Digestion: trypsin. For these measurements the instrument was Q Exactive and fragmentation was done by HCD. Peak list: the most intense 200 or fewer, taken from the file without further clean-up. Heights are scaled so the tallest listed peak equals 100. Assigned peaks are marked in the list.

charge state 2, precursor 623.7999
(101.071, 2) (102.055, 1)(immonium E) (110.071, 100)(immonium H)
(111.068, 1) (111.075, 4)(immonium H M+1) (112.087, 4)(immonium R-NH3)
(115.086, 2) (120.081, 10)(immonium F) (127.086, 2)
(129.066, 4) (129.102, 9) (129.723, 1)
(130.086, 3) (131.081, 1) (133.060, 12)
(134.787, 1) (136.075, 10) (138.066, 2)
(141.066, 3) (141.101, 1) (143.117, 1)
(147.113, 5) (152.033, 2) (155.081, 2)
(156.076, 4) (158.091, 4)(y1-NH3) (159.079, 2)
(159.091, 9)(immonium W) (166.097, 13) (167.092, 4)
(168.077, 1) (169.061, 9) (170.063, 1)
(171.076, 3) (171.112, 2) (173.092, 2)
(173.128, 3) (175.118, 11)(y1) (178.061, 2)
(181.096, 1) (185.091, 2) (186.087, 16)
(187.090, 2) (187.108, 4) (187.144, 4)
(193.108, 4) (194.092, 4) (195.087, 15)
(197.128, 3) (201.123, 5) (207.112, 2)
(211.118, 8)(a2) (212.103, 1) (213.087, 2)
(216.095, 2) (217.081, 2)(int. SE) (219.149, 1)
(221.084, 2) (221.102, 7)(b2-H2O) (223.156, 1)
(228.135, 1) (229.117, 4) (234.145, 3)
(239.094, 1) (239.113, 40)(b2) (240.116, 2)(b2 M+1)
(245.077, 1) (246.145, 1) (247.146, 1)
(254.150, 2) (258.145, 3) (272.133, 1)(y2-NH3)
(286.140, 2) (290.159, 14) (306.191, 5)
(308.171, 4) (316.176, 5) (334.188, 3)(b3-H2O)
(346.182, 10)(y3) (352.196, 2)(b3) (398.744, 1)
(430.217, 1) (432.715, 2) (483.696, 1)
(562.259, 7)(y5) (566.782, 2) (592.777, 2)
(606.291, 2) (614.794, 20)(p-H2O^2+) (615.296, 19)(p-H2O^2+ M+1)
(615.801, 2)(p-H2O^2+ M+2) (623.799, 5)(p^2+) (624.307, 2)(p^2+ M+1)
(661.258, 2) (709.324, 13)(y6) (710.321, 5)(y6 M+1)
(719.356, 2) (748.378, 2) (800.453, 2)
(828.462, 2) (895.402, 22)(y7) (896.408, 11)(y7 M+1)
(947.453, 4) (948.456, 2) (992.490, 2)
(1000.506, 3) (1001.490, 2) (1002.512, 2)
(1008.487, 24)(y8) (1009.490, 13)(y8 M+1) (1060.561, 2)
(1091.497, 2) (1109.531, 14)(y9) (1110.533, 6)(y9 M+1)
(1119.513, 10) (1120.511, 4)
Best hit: HTLWFSEGNR (99%)
PTMs: none; Molecular formula: C56H79N17O16; Calculated mass: 1245.5891 Da; Precursor error: -3.1 ppm; Matched intensity: 57%; Cleavages seen: 7 of 9; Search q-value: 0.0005; Observed mass: 1245.585 Da; Residues the ladder does not order: S6-E7, G8-N9